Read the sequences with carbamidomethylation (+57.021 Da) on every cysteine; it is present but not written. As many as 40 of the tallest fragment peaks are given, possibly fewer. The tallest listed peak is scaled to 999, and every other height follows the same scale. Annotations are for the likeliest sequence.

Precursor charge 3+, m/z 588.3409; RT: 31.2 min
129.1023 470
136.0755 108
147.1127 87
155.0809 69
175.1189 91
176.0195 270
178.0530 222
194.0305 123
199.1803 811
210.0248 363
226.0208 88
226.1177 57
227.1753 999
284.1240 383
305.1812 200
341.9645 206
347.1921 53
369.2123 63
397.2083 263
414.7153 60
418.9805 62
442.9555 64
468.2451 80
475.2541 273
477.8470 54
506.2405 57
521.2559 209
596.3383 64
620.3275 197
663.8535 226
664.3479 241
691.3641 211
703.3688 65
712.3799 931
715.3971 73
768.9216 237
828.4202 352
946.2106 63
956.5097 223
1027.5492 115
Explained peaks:
- y1-H2O, 129.1023
- y1, 147.1127
- PG internal, 155.0809
- a2, 199.1803
- b2, 227.1753
- PGE internal, 284.1240
- y3, 305.1812
- LPGE internal, 397.2083
- y8++, 414.7153
- PGELA internal, 468.2451
- y14+++, 475.2541
- y5, 521.2559
- PGELAK internal, 596.3383
- y6, 620.3275
- y13++, 663.8535
- y7, 691.3641
- y14-H2O++, 703.3688
- y14++, 712.3799
- y15++, 768.9216
- y8, 828.4202
- y9, 956.5097
- y10, 1027.5492
First choice: LLLPGELAKHAVSEGTK (0.99)
Precursor mass error: +1.1 ppm; Intensity explained: 74%; Backbone bonds with an ion: 11 of 16; Order taken from the database: G5-L7, S13-E14, G15-T16

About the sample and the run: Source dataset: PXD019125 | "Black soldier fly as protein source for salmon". Species: Salmo salar. Experimental condition: material: skin mucus; time: 7 weeks of feeding. The protease here was trypsin. Instrument used: Q Exactive. Fragmentation used: HCD.